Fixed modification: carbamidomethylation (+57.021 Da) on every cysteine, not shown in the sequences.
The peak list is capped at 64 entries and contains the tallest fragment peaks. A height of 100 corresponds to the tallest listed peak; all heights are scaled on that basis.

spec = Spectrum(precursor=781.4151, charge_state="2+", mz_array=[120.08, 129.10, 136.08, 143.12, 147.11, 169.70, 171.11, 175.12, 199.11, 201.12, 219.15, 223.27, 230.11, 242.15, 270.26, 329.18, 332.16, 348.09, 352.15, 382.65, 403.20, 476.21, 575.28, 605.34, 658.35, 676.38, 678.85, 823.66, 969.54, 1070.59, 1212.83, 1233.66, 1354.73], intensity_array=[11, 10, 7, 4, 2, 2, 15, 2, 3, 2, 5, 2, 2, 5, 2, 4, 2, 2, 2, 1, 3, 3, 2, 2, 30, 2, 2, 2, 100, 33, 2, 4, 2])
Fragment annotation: y1 +R = 175.12 | y6 = 658.35 | y9 +PTI = 969.54 | y10 +T = 1070.59 | y11 +Y = 1233.66 | b2 +VA = 171.11 | b3 +A = 242.15 | b4 +S = 329.18 | b6-18 = 575.28 | a2 = 143.12 | int. TP = 199.11 | int. AAS = 230.11 | int. SYT = 352.15 | imm. Y = 136.08
Assignment: VAASYTPTIPSVAER
Chance of being right: 0.99
Alternatives: none
Modified residues: none
Formula: C69H112N18O23
Error: +0.6 ppm
Matched intensity: 79%
Cleavages seen: 7 of 14
Protein: Putative FAD-dependent, fixCX-like electron-transfer flavoprotein (fixC, A0A060HIH7)
Organism: Nitrososphaera viennensis

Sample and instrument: Sample origin: Nitrososphaera viennensis EN76. Conditions of this sample: strain: EN76; material: cells; treatment: copper limitation (TETA chelator); time: 13 days; extract: TRIzol protein extract. Enzyme: trypsin. Spectrometer: Q Exactive Plus. Multiply charged fragments may be listed at their singly charged m/z, since the data were charge-deconvoluted.